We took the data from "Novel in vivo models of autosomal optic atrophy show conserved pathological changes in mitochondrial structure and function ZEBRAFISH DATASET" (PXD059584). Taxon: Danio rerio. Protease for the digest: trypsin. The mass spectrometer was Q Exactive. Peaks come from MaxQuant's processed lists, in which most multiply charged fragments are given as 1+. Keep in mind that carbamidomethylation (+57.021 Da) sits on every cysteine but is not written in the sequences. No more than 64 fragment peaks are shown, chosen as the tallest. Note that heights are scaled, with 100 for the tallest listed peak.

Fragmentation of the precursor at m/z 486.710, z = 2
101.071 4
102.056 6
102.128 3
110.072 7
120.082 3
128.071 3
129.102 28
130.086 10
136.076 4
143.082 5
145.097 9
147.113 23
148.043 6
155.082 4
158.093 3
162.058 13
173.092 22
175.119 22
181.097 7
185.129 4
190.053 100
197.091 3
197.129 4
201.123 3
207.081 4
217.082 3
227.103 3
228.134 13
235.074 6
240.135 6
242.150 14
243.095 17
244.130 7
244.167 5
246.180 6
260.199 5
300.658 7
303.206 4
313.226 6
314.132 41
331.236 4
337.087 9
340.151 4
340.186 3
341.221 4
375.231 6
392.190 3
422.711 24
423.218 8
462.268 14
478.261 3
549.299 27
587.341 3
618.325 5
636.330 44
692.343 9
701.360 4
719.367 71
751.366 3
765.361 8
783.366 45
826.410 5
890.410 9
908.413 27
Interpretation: (ac)-M(ox)M(ox)SSSSIR
Match probability: 99%
Molecular formula: C36H65N11O16S2; Intensity explained: 47%; Cleavages seen: 6 of 7; Residues whose order the peaks leave open: S6-I7
Labelled peaks:
101.071 4 ?
102.056 6 ?
102.128 3 ?
110.072 7 ?
120.082 3 ?
128.071 3 ?
129.102 28 ?
130.086 10 ?
136.076 4 ?
143.082 5 ?
145.097 9 ?
147.113 23 ?
148.043 6 ?
155.082 4 ?
158.093 3 y1-17
162.058 13 a1
173.092 22 ?
175.119 22 y1
181.097 7 ?
185.129 4 ?
190.053 100 b1
197.091 3 ?
197.129 4 ?
201.123 3 ?
207.081 4 ?
217.082 3 ?
227.103 3 ?
228.134 13 ?
235.074 6 ?
240.135 6 ?
242.150 14 ?
243.095 17 ?
244.130 7 ?
244.167 5 ?
246.180 6 ?
260.199 5 ?
300.658 7 ?
303.206 4 ?
313.226 6 ?
314.132 41 ?
331.236 4 ?
337.087 9 b2
340.151 4 ?
340.186 3 ?
341.221 4 ?
375.231 6 y3
392.190 3 y7^2+
422.711 24 ?
423.218 8 ?
462.268 14 y4
478.261 3 ?
549.299 27 y5
587.341 3 ?
618.325 5 y6-18
636.330 44 y6
692.343 9 ?
701.360 4 ?
719.367 71 y7-64
751.366 3 ?
765.361 8 y7-18
783.366 45 y7
826.410 5 ?
890.410 9 ?
908.413 27 ?